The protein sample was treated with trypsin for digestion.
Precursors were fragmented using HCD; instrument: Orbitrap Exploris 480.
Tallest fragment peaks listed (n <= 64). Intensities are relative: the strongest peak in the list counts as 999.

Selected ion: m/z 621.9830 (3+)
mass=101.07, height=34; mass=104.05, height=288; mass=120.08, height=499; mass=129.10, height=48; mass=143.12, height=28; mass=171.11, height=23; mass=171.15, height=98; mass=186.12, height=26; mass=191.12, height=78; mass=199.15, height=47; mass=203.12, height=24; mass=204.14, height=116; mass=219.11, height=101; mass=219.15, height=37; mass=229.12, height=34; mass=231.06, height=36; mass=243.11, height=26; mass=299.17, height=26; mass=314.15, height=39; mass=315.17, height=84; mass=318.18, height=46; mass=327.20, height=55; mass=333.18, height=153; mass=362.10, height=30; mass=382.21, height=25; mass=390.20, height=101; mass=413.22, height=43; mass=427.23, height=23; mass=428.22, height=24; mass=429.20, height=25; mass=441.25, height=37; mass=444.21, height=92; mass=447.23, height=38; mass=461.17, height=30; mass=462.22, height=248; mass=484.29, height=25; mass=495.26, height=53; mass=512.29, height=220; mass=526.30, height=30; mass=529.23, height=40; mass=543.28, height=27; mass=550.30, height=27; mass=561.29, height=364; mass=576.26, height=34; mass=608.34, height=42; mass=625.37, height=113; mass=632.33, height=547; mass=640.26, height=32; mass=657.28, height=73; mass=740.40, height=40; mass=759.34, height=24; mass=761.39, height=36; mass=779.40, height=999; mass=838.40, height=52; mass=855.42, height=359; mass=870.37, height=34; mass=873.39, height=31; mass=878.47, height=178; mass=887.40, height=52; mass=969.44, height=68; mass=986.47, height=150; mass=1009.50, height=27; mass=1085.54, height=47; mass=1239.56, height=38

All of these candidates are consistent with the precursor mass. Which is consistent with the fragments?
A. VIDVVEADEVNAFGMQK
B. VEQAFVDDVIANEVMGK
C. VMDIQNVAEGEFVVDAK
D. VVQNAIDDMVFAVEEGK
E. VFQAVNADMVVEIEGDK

D.

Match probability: 99%
Marked peaks:
m/z 779.40: y7
m/z 632.33: y6
m/z 120.08: F immonium
m/z 561.29: y5
m/z 855.42: b8
m/z 104.05: M immonium
m/z 462.22: y4
m/z 512.29: b5
m/z 878.47: y8
m/z 333.18: y3
m/z 986.47: b9
m/z 204.14: y2
m/z 625.37: b6
m/z 390.20: y7²⁺
m/z 219.11: int FA
m/z 171.15: a2
m/z 444.21: y4-H2O
m/z 315.17: y3-H2O
m/z 191.12: int FA-CO
m/z 969.44: b9-NH3
m/z 327.20: b3
m/z 495.26: b5-NH3
m/z 838.40: b8-NH3
m/z 129.10: y1-H2O
m/z 1085.54: b10
m/z 199.15: b2
m/z 318.18: int VFA
m/z 413.22: int VQNA
m/z 608.34: b6-NH3
m/z 740.40: b7
m/z 314.15: int QNA
m/z 447.23: int FAVE
m/z 1239.56: y11
m/z 231.06: int DD
m/z 761.39: y7-H2O
m/z 101.07: Q immonium
m/z 229.12: int ID
m/z 461.17: int DDMV
m/z 362.10: int DDM
m/z 143.12: int AV-CO
m/z 543.28: y5-H2O
m/z 243.11: int QN
m/z 299.17: int NAI
m/z 186.12: y2-H2O
m/z 429.20: int AVEE
m/z 484.29: a5
m/z 427.23: int QNAI
m/z 171.11: int AV